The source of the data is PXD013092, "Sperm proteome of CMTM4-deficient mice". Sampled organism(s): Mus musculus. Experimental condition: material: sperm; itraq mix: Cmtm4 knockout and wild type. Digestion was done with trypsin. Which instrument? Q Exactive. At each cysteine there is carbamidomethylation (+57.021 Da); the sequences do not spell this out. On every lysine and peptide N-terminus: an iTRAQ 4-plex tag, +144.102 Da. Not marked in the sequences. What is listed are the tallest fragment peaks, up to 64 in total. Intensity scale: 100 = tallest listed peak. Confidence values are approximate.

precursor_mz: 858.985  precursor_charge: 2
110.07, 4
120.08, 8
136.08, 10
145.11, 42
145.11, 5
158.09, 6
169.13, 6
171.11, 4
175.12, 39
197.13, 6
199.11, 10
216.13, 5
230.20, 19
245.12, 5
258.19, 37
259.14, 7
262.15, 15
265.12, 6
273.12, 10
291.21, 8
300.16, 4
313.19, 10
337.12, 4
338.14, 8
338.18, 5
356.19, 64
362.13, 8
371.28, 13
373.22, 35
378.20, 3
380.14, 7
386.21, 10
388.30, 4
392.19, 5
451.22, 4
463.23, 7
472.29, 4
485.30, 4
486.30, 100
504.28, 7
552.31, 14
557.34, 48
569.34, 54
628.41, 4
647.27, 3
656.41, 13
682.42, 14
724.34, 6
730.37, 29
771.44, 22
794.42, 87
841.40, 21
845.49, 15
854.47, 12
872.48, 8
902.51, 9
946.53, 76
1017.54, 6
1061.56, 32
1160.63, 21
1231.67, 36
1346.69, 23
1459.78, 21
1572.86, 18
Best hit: LLDAVDTYIPVPTR, very high
Modifications: only the fixed ones
Formula: C76[13C]3H129N18[15N]O23
Matched intensity: 74%
Cleavages seen: 12 of 13
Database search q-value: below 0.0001
From protein: Elongation factor Tu, mitochondrial (Tufm, Q8BFR5)
Protein positions: 239-252
Protein's organism: Mus musculus
Observed mass: 1715.955 Da
Order not fixed by the main ion series: P12-T13
Annotated peaks: 486.30 = b3+; 946.53 = y8+; 356.19 = y3-NH3+; 569.34 = y5+; 557.34 = b4+; 145.11 = cleaved tag; 175.12 = y1+; 258.19 = b1+; 1231.67 = y11+; 373.22 = y3+; 1061.56 = y9+; 1346.69 = y12+; 771.44 = b6+; 1160.63 = y10+; 1459.78 = y13+; 230.20 = a1+; 845.49 = y7+; 682.42 = y6+; 552.31 = y5-NH3+; 371.28 = b2+; 656.41 = b5+; 854.47 = b7-H2O+; 136.08 = imm. Y; 199.11 = int(PT); 872.48 = b7+; 362.13 = int(DTY-H2O); 259.14 = y2-NH3+; 380.14 = int(DTY); 169.13 = int(PV-CO); 197.13 = int(PV); 265.12 = int(TY); 158.09 = y1-NH3+; 1017.54 = b8-H2O+; 171.11 = int(AV); 300.16 = int(LDA); 628.41 = a5+; 472.29 = y4+; 378.20 = int(TYI)